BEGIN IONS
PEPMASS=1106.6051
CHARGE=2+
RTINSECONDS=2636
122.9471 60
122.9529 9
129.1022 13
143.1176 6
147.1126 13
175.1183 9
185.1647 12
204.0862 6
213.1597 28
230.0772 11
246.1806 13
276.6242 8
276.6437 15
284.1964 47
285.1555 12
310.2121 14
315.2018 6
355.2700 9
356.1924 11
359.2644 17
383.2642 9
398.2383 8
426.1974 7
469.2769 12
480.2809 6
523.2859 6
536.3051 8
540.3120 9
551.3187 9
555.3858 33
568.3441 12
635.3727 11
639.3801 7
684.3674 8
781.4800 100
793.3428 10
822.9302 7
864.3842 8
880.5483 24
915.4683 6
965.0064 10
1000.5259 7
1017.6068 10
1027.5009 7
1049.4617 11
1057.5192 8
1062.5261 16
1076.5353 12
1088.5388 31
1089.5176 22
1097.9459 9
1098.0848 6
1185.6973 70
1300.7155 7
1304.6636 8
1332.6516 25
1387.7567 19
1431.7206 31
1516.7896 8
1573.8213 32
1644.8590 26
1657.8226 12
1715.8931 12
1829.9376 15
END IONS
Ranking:
  VLAVNAAGESDPAHVPEPVLVK: 0.99
Mods: none | Calculated mass: 2211.1899 Da | Explained intensity: 71% | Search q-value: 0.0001 | Source protein: Titin (TTN, Q8WZ42) | Protein positions: 18116-18137 | Observed mass: 2211.196 Da | Stretches of unproven order: V1-L2, P12-A13, P16-E17, P18-V19
Assignments: 129.1022 y1-H2O; 147.1126 y1; 185.1647 a2; 213.1597 b2; 246.1806 y2; 284.1964 b3; 285.1555 internal AVN; 310.2121 internal PVL; 355.2700 a4; 356.1924 internal AVNA; 359.2644 y3; 383.2642 b4; 398.2383 internal LAVN; 480.2809 b5-NH3; 536.3051 internal PEPVL; 551.3187 b6-NH3; 555.3858 y5; 568.3441 b6; 635.3727 internal PEPVLV; 639.3801 b7; 781.4800 y7; 822.9302 y16++; 880.5483 y8; 915.4683 y18++; 965.0064 y19++; 1000.5259 y20++; 1017.6068 y9; 1027.5009 b11; 1098.0848 precursor-NH3++; 1185.6973 y11; 1300.7155 y12; 1304.6636 a14; 1332.6516 b14; 1387.7567 y13; 1431.7206 b15; 1516.7896 y14; 1573.8213 y15; 1644.8590 y16; 1657.8226 b17; 1715.8931 y17; 1829.9376 y18

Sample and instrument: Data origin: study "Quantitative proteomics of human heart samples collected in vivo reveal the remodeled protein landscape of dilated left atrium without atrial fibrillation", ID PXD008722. The sample is from Homo sapiens. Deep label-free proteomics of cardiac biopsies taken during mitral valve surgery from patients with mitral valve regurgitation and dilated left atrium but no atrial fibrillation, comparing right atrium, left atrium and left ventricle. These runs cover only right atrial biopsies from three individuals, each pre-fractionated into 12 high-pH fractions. Sample details: material: right atrium biopsy; clinical group: mitral valve regurgitation; fraction: 10. The protease here was trypsin. How were the spectra acquired? On Q Exactive, using HCD.